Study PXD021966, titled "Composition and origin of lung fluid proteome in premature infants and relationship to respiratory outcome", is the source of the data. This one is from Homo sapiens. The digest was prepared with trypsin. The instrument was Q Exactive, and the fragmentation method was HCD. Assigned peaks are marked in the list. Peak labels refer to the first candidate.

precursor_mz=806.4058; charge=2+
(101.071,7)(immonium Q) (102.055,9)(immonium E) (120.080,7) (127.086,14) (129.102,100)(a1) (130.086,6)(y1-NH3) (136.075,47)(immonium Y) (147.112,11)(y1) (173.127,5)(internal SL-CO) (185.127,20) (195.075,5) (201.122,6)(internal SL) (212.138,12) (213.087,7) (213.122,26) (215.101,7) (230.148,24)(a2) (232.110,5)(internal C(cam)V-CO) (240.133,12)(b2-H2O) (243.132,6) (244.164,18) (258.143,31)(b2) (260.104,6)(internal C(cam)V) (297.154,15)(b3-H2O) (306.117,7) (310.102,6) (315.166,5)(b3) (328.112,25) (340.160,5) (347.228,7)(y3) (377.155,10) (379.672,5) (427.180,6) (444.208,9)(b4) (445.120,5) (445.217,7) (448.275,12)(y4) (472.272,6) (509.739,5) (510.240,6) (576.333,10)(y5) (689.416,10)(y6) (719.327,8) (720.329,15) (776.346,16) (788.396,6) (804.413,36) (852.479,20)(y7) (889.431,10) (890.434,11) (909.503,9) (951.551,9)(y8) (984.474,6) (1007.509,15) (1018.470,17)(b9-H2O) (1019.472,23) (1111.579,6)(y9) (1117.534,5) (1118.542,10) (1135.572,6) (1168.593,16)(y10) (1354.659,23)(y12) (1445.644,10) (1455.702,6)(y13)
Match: (cam)-VTGEGC(cam)VYLQTSLK (80%)
Measured neutral mass: 1610.797 Da